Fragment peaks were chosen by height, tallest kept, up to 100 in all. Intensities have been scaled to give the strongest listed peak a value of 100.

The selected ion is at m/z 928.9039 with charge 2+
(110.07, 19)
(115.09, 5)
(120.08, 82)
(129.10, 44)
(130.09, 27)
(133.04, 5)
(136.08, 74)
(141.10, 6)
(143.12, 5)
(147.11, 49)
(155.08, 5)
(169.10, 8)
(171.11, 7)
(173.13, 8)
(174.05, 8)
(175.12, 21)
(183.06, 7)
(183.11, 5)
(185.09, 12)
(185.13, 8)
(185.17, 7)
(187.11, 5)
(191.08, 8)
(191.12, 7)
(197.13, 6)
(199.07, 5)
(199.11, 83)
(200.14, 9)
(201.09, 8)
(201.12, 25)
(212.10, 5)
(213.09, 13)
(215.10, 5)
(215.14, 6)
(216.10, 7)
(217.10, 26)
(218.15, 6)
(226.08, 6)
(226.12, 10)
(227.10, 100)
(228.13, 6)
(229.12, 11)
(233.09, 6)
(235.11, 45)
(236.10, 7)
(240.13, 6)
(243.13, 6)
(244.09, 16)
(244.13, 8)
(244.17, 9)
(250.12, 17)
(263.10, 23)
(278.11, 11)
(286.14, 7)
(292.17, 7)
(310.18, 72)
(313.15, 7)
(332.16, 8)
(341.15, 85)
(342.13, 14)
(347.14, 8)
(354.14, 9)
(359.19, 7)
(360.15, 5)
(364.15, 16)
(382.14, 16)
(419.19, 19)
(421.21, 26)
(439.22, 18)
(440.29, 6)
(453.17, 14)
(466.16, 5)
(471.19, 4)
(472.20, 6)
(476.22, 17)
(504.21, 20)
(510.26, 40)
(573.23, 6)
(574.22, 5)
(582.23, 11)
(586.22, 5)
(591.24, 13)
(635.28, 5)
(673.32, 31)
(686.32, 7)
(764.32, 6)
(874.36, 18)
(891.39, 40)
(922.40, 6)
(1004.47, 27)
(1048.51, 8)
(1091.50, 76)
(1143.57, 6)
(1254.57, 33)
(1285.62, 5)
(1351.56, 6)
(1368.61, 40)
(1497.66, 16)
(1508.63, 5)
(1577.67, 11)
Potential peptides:
#1 FDPENYSIW(+31.99)YAEYK	0.90
PTMs: dioxidation on W9
Bond coverage: 12 of 13
Neutral mass: 1855.793 Da
Annotated peaks: immonium F 120.08, y1-H2O 129.10, y1-NH3 130.09, immonium Y 136.08, y1 147.11, int(SI-CO) 173.13, int(SI-H2O) 183.11, int(DP-CO) 185.09, int(PE-CO) 199.11, int(AE) 201.09, int(SI) 201.12, int(DP) 213.09, int(EN-CO) 216.10, int(EN-H2O) 226.08, int(PE) 227.10, a2 235.11, int(EN) 244.09, int(NY-CO) 250.12, b2 263.10, int(NY) 278.11, y2-H2O 292.17, y2 310.18, a3 332.16, int(PEN) 341.15, int(W(+31.99)Y-CO) 354.14, b3 360.15, int(YAE) 364.15, int(W(+31.99)Y) 382.14, int(SIW(+31.99)) 419.19, y3-H2O 421.21, y3 439.22, int(W(+31.99)YA) 453.17, b4-H2O 471.19, int(PENY) 504.21, y4 510.26, b5-NH3 586.22, int(PENYS) 591.24, y5 673.32, y6-NH3 874.36, y6 891.39, y7 1004.47, y8 1091.50, y9 1254.57, y10 1368.61, y11 1497.66, y12-NH3 1577.67

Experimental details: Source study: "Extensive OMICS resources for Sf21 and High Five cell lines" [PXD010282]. Species in the dataset: Spodoptera frugiperda and Trichoplusia ni. Conditions of this sample: strain: Sf21; material: cells; extract: tryptic peptides, high pH reversed-phase prefractionated; method: MaxQuant Andromeda peak list, HCD FTMS. Cleavage enzyme: trypsin. Processing: isotope clusters collapsed and converted to charge 1; other peaks left as measured.